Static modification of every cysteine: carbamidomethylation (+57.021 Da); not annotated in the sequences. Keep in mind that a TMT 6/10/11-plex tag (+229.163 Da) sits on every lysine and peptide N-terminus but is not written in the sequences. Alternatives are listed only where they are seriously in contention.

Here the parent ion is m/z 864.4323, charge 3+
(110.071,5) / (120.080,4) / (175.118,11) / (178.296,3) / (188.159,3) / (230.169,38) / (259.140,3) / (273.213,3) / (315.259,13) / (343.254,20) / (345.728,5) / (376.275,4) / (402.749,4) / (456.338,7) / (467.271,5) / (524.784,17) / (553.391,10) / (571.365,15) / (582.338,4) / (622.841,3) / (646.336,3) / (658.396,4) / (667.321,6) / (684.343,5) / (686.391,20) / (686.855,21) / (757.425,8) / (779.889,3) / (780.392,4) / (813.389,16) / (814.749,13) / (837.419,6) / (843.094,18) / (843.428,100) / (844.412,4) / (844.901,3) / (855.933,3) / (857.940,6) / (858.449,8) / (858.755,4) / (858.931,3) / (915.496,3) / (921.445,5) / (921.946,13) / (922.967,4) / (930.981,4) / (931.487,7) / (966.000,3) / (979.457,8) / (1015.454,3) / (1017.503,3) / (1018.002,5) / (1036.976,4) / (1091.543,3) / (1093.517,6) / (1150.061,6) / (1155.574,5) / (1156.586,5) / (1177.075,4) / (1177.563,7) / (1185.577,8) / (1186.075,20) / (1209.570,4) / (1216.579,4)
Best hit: LLDDAM[+15.9949]EADKSDEW[+3.9949]FATR
Match confidence: 0.85
Other contenders: something unlisted 0.15
Elemental formula: C106[13C]8H177N25[15N]2O39S
Calculated monoisotopic mass: 2590.2627 Da
Explained intensity: 42%
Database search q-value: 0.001
From protein: Glyoxalase domain-containing protein 4 (Glod4, Q9CPV4)
Protein positions: 274-291
Taxon: Mus musculus
Precursor neutral mass: 2590.275 Da
Residues whose order the peaks leave open: A8-D9, S11-D12, W14-T17
What each peak is: 175.118 -> y1; 684.343 -> y5; 813.389 -> y6; 1015.454 -> y8; 686.855 -> y9(2+); 779.889 -> y11(2+); 844.412 -> y12(2+); 343.254 -> b1; 456.338 -> b2; 571.365 -> b3; 686.391 -> b4; 757.425 -> b5; 259.140 -> y2-17; 667.321 -> y5-17; 1155.574 -> b9-64; 315.259 -> a1; 658.396 -> a4; 843.094 -> p-64(3+); 858.755 -> p-17(3+); 120.080 -> Imm-F; 230.169 -> intact tag; 780.392 -> y11(2+) M+1; 1156.586 -> b9-64 M+1

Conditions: Species in the dataset: Homo sapiens and Mus musculus. The study identifies ubiquitination substrates of the E3 ligase TRIM2 with ubiquitin-specific proximity labelling and TMT proteomics in transfected HEK293-T cells, maps TMEM106B ubiquitination sites and interactors, and profiles the full proteome of wild type versus TRIM2/TRIM3 double knockout mouse stem cell-derived neurons. Conditions of this sample: method: TMT isobaric labelling, high pH reversed-phase fractionation, nanoLC-MS/MS DDA; fraction: fraction 11. Proteolytic enzyme: trypsin. Fragmentation method: HCD.